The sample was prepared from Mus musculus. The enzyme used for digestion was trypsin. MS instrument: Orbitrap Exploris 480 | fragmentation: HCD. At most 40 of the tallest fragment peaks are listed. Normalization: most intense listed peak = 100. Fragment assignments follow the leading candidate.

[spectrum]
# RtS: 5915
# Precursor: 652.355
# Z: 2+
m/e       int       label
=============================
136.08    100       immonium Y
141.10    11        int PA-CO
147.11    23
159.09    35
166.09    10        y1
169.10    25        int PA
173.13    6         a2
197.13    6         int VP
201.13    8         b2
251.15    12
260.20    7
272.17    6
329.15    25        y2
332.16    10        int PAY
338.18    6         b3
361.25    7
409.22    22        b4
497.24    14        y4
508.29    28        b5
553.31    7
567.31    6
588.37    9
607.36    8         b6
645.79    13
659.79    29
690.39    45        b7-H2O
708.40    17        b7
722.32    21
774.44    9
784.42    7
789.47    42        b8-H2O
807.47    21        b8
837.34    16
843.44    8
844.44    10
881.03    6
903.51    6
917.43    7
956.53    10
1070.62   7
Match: VTHAVVTVPAYF (0.99)
Modified residues: none; Chemical formula: C63H94N14O16; Share of listed intensity explained: 61%; Bond coverage: 9 of 11; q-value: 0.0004; Source protein: Endoplasmic reticulum chaperone BiP (Hspa5, P20029); Residues: 166-177; Protein's organism: Mus musculus; Cleavage: one end was not made by the enzyme; Order taken from the database: V1-T2, P9-A10